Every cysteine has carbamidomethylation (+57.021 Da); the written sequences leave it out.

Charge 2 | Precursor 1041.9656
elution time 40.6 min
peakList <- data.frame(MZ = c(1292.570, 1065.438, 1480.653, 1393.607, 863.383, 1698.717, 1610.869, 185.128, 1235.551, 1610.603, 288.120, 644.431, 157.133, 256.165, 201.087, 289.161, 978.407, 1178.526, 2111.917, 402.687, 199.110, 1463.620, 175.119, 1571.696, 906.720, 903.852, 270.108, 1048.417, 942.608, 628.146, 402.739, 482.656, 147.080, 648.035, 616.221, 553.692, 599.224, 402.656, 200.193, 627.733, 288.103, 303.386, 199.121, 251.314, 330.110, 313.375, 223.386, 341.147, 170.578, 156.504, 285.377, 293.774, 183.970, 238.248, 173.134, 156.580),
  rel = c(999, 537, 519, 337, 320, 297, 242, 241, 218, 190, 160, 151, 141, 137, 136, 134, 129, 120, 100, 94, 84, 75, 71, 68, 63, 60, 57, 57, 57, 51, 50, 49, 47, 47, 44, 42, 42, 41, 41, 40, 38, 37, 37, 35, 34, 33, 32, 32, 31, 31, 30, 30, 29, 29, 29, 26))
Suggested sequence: AIAESMSTGGLSDTNTEENR, 99%
Modifications: none
Elemental formula: C81H135N25O37S
Precursor error: -0.2 ppm
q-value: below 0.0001
Protein's organism: Schistosoma mansoni
Precursor neutral mass: 2081.917 Da
Ion assignments: 175.119: y1 | 289.161: y2 | 863.383: y7 | 978.407: y8 | 1065.438: y9 | 1178.526: y10 | 1235.551: y11 | 1292.570: y12 | 1393.607: y13 | 1480.653: y14 | 1698.717: y16 | 185.128: b2 | 256.165: b3 | 1048.417: y9-17 | 1463.620: y14-17 | 157.133: a2 | 201.087: internal-AE | 270.108: internal-AES-18 | 288.120: internal-AES

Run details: The specimen is from Schistosoma mansoni. Experimental condition: material: esophageal fragment of adult worm; time: adult, 45 days after mouse infection. Peptides were generated by digestion with trypsin. Spectra from Q Exactive HF.